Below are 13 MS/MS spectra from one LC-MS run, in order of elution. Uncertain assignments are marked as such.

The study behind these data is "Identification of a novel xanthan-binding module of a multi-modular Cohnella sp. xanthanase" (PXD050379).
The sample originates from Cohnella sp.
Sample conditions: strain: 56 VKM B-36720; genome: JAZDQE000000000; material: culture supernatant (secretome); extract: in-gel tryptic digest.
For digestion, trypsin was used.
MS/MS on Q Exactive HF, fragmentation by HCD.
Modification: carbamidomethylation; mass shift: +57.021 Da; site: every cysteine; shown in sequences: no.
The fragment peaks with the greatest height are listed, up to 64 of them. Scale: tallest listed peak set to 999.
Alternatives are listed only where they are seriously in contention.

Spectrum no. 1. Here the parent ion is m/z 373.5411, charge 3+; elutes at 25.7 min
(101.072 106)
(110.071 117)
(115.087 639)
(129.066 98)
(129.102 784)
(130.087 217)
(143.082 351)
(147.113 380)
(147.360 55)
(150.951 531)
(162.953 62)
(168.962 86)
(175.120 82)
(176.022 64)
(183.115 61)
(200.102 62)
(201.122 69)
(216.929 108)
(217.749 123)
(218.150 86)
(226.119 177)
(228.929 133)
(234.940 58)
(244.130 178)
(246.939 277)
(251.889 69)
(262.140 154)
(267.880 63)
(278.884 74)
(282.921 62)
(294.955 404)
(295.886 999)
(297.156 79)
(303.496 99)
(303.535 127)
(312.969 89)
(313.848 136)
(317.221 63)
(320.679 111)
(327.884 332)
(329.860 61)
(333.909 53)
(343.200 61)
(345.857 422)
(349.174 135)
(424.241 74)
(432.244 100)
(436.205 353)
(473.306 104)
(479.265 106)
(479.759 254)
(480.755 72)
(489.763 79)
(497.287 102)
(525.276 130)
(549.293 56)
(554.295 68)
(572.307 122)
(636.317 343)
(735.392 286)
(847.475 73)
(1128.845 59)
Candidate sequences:
- AAQDKMGVVAK as its M+1 isotope (confidence 99%)
Theoretical neutral mass: 1116.5961 Da
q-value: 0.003
Peaks accounted for: {"Q immonium": 101.072, "a2": 115.087, "y1-H2O": 129.102, "y1-NH3": 130.087, "b2": 143.082, "y1": 147.113, "y2-NH3": 201.122, "y2": 218.150, "y3": 317.221, "y8++": 424.241, "y5": 473.306, "y9-H2O++": 479.265, "y9-NH3++": 479.759, "y8": 847.475}

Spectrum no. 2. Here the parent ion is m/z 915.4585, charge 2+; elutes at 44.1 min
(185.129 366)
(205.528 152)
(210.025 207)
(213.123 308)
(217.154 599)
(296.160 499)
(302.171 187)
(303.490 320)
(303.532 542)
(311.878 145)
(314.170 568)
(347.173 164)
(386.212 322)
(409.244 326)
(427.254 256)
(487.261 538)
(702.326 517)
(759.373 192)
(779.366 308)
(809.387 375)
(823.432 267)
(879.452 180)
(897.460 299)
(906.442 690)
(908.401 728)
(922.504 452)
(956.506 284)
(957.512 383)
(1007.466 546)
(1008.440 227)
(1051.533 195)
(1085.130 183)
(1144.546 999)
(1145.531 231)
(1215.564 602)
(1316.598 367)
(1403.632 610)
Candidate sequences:
- (ac)-GITISTAHVEYETPNR (confidence 75%)
- something unlisted (confidence 25%)
Peaks accounted for: {"a2": 185.129, "b2": 213.123, "b3-H2O": 296.160, "internal TIS": 302.171, "b3": 314.170, "y3": 386.212, "b4-H2O": 409.244, "b4": 427.254, "y4": 487.261, "y12++": 702.326, "y6": 779.366, "y14++": 809.387, "b8": 823.432, "precursor-H2O++": 906.442, "y7": 908.401, "b9": 922.504, "y8": 1007.466, "b10": 1051.533, "y9": 1144.546, "y10": 1215.564, "y11": 1316.598, "y12": 1403.632}

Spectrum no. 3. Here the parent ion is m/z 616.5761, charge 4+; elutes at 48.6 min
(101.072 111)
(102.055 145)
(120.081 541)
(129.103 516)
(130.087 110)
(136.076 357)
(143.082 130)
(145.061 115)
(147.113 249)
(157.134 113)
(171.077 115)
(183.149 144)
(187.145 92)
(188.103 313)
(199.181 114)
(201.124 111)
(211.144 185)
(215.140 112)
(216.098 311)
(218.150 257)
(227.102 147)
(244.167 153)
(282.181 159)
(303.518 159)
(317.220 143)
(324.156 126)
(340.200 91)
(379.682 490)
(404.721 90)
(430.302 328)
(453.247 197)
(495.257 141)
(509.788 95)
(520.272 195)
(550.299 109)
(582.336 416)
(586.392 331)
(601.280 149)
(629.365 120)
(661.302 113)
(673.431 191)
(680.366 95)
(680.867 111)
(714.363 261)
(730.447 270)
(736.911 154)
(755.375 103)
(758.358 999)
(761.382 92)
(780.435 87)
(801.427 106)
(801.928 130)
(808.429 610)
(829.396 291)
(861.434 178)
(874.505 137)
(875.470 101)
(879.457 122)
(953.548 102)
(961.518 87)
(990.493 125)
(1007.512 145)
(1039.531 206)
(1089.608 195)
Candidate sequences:
- KVEDELFELYKDPNLQEKPK as its M+1 isotope (confidence 90%)
Theoretical neutral mass: 2461.2741 Da
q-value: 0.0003
Peaks accounted for: {"Q immonium": 101.072, "E immonium": 102.055, "F immonium": 120.081, "y1-H2O": 129.103, "y1-NH3": 130.087, "Y immonium": 136.076, "y1": 147.113, "b2-NH3": 211.144, "y2": 244.167, "internal PNLQ": 453.247, "b5": 601.280, "y5": 629.365, "y11++": 680.366, "y11++ M+1": 680.867, "b6": 714.363, "y12++": 736.911, "b12++": 755.375, "y13++": 801.427, "y13++ M+1": 801.928, "b7": 861.434, "y8": 953.548, "b8": 990.493}

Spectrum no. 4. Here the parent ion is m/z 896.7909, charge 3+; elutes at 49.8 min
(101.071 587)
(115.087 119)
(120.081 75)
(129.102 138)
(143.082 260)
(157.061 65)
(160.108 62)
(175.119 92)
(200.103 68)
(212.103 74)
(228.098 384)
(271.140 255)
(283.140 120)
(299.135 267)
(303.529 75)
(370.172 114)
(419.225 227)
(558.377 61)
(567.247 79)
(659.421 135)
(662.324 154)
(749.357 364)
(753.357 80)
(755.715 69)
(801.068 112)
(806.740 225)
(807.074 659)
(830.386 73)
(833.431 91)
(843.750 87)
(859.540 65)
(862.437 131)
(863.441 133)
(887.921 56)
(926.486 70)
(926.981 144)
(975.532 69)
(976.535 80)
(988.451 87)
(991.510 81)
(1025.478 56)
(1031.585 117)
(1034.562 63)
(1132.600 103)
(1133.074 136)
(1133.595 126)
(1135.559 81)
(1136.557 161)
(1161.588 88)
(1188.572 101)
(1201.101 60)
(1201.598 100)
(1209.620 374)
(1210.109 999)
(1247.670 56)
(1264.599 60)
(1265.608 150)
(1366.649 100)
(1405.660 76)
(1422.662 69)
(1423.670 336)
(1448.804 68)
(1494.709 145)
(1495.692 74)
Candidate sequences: none found

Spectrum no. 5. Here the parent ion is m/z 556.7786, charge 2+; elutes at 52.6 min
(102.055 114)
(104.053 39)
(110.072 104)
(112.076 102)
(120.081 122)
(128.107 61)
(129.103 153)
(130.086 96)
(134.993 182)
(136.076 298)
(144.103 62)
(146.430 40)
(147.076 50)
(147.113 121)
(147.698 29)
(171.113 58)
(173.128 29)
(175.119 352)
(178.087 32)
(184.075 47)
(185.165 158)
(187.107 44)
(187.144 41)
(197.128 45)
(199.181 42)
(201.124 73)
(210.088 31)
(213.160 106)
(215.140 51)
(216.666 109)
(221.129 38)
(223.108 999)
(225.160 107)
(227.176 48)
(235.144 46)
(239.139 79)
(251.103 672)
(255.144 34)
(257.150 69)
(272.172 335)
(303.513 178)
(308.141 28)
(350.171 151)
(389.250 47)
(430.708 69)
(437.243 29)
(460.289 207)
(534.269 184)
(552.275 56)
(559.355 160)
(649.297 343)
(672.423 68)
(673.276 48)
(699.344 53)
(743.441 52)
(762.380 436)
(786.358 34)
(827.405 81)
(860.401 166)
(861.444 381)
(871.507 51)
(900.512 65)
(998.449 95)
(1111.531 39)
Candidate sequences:
- YSVLDFPDR as its M+1 isotope (confidence 98%)
Theoretical neutral mass: 1110.5346 Da
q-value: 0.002
Peaks accounted for: {"F immonium": 120.081, "Y immonium": 136.076, "y1": 175.119, "internal VL-CO": 185.165, "internal SV": 187.107, "internal VL": 213.160, "a2": 223.108, "b2": 251.103, "b3": 350.171, "y4": 534.269, "y5": 649.297, "y6": 762.380, "y7": 861.444}

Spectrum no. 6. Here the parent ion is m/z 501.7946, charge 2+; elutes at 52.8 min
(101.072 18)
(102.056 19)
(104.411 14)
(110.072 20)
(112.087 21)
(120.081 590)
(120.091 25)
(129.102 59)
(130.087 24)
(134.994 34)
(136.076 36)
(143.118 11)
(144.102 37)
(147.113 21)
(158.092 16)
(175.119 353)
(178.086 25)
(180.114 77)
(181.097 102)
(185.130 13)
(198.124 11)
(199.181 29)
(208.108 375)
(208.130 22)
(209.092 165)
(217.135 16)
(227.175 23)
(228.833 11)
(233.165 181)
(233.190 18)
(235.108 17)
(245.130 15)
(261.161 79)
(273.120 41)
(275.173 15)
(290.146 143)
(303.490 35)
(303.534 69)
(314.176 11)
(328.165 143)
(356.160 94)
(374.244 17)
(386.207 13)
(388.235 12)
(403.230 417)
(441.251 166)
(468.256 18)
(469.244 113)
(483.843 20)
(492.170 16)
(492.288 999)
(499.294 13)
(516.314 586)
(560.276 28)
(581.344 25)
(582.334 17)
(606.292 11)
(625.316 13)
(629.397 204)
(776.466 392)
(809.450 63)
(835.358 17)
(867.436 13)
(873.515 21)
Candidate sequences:
- QPFLLIDR as its M+1 isotope (confidence 99%)
Theoretical neutral mass: 1000.5706 Da
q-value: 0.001
Peaks accounted for: {"a1": 101.072, "R-NH3 immonium": 112.087, "F immonium": 120.081, "y1-NH3": 158.092, "y1": 175.119, "a2": 198.124, "internal LL-CO": 199.181, "b2-H2O": 208.108, "b2-NH3": 209.092, "internal PF-CO": 217.135, "internal LL": 227.175, "internal FL-CO": 233.165, "internal PF": 245.130, "internal FL": 261.161, "y2-NH3": 273.120, "y2": 290.146, "b3-NH3": 356.160, "internal FLL": 374.244, "y3-NH3": 386.207, "y3": 403.230, "b4-H2O": 468.256, "b4-NH3": 469.244, "precursor-H2O++": 492.288, "y4": 516.314, "b5-H2O": 581.344, "b5-NH3": 582.334, "y5": 629.397, "y6": 776.466, "b7-H2O": 809.450, "y7": 873.515}

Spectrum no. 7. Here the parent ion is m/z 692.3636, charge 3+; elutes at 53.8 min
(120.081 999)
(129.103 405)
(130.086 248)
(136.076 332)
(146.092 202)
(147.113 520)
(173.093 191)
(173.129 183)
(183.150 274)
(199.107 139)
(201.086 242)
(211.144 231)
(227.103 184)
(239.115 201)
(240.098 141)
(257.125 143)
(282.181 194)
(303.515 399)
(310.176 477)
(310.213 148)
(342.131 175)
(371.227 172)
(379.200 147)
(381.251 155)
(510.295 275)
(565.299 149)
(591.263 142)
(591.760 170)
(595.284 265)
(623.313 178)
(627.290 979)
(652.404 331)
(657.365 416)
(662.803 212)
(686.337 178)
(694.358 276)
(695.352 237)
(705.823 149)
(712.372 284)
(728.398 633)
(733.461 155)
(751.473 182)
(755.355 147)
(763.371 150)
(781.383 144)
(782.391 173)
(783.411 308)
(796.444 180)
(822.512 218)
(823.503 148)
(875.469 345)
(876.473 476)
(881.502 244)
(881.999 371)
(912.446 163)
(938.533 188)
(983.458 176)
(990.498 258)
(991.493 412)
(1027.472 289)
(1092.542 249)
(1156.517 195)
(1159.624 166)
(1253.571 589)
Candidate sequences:
- E(me)KVPALVAPEDEAFSVTMK (confidence 60%)
- EK(me)VPALVAPEDEAFSVTMK (confidence 30%)
Peaks accounted for (best match): {"F immonium": 120.081, "y1-H2O": 129.103, "y1-NH3": 130.086, "y1": 147.113, "internal PAL": 282.181, "internal PED": 342.131, "b3": 371.227, "y3": 379.200, "internal VPAL": 381.251, "y5": 565.299, "y11++": 627.290, "b6": 652.404, "y12++": 662.803, "y6-H2O": 694.358, "y6-NH3": 695.352, "y6": 712.372, "b7-H2O": 733.461, "b7": 751.473, "y7": 783.411, "b8": 822.512, "y8": 912.446, "y9": 1027.472, "y10": 1156.517, "y11": 1253.571}

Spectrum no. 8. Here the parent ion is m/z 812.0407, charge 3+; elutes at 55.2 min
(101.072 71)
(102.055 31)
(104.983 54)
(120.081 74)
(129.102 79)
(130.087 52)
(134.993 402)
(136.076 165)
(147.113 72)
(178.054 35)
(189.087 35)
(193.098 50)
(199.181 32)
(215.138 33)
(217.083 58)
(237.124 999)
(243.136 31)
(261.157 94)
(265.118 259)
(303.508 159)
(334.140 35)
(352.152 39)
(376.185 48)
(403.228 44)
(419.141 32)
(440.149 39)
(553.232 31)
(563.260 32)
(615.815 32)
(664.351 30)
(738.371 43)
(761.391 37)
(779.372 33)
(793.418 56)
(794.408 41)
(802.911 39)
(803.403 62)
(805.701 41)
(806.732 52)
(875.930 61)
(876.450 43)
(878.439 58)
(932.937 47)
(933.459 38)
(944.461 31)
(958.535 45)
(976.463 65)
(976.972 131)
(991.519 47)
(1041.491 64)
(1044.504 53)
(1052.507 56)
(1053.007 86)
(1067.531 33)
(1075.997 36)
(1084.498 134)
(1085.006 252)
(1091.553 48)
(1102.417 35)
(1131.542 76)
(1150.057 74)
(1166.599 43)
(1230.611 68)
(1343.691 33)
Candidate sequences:
- TYSESDFQ(deam)MIVSGHTLLM(ox)DGGK as its M+1 isotope (confidence 50%)
- TYSESDFQMIVSGHTLLM(ox)DGGK as its M+2 isotope (confidence 35%)
Peaks accounted for (best match): {"E immonium": 102.055, "F immonium": 120.081, "y1-H2O": 129.102, "y1-NH3": 130.087, "Y immonium": 136.076, "y1": 147.113, "internal SE-CO": 189.087, "internal TL": 215.138, "internal SE": 217.083, "a2": 237.124, "y3": 261.157, "b2": 265.118, "b3-H2O": 334.140, "b3": 352.152, "y4": 376.185, "internal SESD": 419.141, "y12++": 615.815, "precursor-H2O+++": 805.701, "y16++": 875.930, "y17++": 933.459, "y18++": 976.972, "y19++": 1041.491, "y10": 1044.504, "y20-CH4SO++": 1053.007, "y20-H2O++": 1075.997, "y20++": 1085.006, "y11": 1131.542, "y12": 1230.611, "y13": 1343.691}

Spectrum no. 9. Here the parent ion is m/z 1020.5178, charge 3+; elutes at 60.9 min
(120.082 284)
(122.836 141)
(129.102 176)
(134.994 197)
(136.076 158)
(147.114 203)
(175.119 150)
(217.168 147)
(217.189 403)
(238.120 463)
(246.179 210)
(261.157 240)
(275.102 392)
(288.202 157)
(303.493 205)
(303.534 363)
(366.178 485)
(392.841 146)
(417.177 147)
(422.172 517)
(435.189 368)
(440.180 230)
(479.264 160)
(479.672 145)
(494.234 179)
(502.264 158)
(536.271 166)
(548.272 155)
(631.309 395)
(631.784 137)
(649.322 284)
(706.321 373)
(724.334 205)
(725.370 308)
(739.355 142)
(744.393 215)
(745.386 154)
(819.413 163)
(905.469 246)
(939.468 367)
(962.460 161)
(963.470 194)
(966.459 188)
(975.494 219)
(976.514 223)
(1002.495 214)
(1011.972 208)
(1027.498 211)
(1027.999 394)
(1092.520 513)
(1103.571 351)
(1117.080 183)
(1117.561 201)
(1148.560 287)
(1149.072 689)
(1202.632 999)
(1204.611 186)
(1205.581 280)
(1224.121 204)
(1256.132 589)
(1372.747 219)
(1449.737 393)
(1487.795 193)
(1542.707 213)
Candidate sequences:
- FGTEITILEGADTIM(ox)PGFDKDMSNLVVK as its M+2 isotope (confidence 90%)
Theoretical neutral mass: 3056.5086 Da
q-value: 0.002
Peaks accounted for: {"F immonium": 120.082, "y1-H2O": 129.102, "y1": 147.114, "y2": 246.179, "b4-H2O": 417.177, "b4": 435.189, "b5": 548.272, "b6-H2O": 631.309, "b6": 649.322, "y13++": 725.370, "b7-H2O": 744.393, "y8": 905.469, "y17++": 963.470, "y19++": 1027.498, "y19++ M+1": 1027.999, "y21++": 1148.560, "y13": 1449.737}

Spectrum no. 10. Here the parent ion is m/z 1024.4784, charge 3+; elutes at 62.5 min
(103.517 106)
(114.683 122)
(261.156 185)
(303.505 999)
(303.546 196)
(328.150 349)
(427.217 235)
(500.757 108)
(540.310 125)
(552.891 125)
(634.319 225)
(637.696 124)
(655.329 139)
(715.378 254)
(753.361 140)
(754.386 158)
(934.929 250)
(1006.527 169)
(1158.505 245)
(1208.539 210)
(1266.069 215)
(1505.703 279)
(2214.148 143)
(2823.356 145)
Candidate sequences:
- TPEVIDVWFDSGSMPFAQQHYPFENK as its M+2 isotope (confidence 90%)
Theoretical neutral mass: 3068.4015 Da
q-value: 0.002
Peaks accounted for: {"y2": 261.156, "b3": 328.150, "b4": 427.217, "y5": 634.319, "b6": 655.329, "y12++": 753.361, "y19++": 1158.505, "y12": 1505.703}

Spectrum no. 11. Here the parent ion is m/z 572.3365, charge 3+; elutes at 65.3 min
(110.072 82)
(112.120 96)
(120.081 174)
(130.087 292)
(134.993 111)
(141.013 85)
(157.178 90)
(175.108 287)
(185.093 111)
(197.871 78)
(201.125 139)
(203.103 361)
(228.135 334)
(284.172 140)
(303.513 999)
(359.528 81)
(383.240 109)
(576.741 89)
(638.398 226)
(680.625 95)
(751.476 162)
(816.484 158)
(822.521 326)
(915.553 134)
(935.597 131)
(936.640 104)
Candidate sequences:
- TTSITGAFIALALAVHK as its M+1 isotope (confidence 90%)
Theoretical neutral mass: 1712.9825 Da
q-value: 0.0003
Peaks accounted for: {"H immonium": 110.072, "F immonium": 120.081, "y1-NH3": 130.087, "a2": 175.108, "b2-H2O": 185.093, "internal SI": 201.125, "b2": 203.103, "y2": 284.172, "y3": 383.240, "y6": 638.398, "y7": 751.476, "y8": 822.521, "y9": 935.597}

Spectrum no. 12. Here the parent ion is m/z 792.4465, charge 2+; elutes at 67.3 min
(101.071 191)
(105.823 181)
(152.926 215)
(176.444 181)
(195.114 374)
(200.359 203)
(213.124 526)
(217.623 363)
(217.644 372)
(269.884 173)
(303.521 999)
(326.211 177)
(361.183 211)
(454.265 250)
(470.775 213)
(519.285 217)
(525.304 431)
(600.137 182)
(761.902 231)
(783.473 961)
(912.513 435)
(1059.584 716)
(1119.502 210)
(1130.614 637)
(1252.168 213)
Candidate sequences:
- (ac)-LGIQAFEPILVEGR (confidence 85%)
- something unlisted (confidence 15%)
Theoretical neutral mass: 1582.8719 Da
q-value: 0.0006
Peaks accounted for: {"Q immonium": 101.071, "b2-H2O": 195.114, "b2": 213.124, "b3": 326.211, "y3": 361.183, "b4": 454.265, "b5": 525.304, "y7": 783.473, "y8": 912.513, "y9": 1059.584, "y10": 1130.614}

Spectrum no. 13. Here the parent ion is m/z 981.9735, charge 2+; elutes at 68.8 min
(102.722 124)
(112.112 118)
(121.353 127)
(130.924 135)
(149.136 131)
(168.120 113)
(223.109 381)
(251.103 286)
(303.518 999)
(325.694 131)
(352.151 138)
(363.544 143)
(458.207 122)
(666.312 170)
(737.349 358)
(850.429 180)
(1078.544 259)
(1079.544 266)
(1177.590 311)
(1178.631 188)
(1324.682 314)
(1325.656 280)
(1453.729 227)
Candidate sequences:
- SYTSAEFVDLLASW(diox)VDK (confidence 85%)
- something unlisted (confidence 15%)
Theoretical neutral mass: 1961.9258 Da
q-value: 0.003
Peaks accounted for: {"a2": 223.109, "b2": 251.103, "b3": 352.151, "y5": 666.312, "y6": 737.349, "y7": 850.429, "y9": 1078.544, "y9 M+1": 1079.544, "y11": 1324.682, "y12": 1453.729}